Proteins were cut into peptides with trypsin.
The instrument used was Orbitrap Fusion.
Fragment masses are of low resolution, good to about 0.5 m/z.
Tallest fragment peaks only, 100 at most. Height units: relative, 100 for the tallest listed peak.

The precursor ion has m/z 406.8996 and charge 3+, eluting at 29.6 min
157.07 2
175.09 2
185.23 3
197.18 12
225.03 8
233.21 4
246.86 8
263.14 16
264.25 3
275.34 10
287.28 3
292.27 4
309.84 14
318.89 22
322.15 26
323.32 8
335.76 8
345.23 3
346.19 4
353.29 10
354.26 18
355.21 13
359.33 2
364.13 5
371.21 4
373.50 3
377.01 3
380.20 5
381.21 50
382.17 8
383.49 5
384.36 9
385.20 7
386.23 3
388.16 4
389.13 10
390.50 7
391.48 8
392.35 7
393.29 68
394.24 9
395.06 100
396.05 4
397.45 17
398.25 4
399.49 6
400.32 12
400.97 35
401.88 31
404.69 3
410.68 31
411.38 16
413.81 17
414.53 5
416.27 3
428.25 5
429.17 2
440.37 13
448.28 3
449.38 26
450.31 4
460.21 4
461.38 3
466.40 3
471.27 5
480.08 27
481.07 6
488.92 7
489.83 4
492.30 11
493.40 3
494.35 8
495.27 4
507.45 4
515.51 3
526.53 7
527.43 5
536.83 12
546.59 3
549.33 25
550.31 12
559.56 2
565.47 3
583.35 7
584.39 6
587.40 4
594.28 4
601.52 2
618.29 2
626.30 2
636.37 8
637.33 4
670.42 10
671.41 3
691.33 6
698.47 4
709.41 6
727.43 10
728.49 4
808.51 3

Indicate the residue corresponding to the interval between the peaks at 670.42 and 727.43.
Observed difference: 57.01. Matching residue: glycine (G). Residue mass: 57.02.

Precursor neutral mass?
It is 1217.677 Da, since (m/z − 1.00728) × 3 gives that value.

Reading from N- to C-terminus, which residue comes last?
The residue is arginine (R).

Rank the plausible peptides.
1. EIGVIASGVAFR - secure

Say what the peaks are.
y1 = 175.09; y2 = 322.15; y3 = 393.29; y3++ = 197.18; y4 = 492.30; y4++ = 246.86; y5 = 549.33; y5++ = 275.34; y6 = 636.37; y6++ = 318.89; y7++ = 354.26; y8++ = 410.68; b6 = 583.35; b7 = 670.42; b8 = 727.43; b9++ = 413.81; b10++ = 449.38; y6-H2O++ = 309.84; b4-H2O = 381.21; b5-H2O = 494.35; b10-H2O++ = 440.37; parent-H2O+++ = 400.97; b4-H2O isotope = 382.17; y3 isotope = 394.24; y4 isotope = 493.40; y5 isotope = 550.31; y6 isotope = 637.33; b7 isotope = 671.41; b8 isotope = 728.49

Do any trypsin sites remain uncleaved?
It has none.

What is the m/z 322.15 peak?
You are looking at y2 at m/z 322.15, which corresponds to the last 2 residues (FR), charge 1+.